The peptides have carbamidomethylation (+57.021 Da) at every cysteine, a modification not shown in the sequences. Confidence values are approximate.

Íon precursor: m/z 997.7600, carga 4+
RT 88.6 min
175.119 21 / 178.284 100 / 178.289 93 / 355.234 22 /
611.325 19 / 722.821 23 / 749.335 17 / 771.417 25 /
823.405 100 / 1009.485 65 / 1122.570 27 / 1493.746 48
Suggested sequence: ERVLCIADDEQDALTQLAAVLAVGSQVLWPDDALHR (possible)
What each peak is: y_1+ at 175.119 | internal LAAV at 355.234 | y_5+ at 611.325 | b_12++ at 722.821 | b_13-H2O++ at 749.335 | b_6+ at 771.417 | y_7+ at 823.405 | y_8+ at 1009.485 | y_9+ at 1122.570 | y_13+ at 1493.746

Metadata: Taxon: Escherichia coli. Anti-FLAG pulldown with TEV elution; sulfo-SDA crosslinking (50-1000 µM) with UV stimulation at 365 nm; LysC/trypsin digestion; Superdex peptide SEC fractionation; nanoLC on 50 cm EASY-Spray C18; Orbitrap Fusion Lumos DDA with HCD; xiSEARCH. Experimental condition: run type: fraction series; strain: K12; material: affinity pull-down eluate from cell lysate; genotype: SPA-tagged yacL; treatment: anti-FLAG pull-down, bait YacL; extract: sulfo-SDA crosslinked tryptic peptides, peptide size exclusion fraction; fraction: SEC fraction 05. Proteolysis: trypsin. The measurements were made on Orbitrap Fusion Lumos.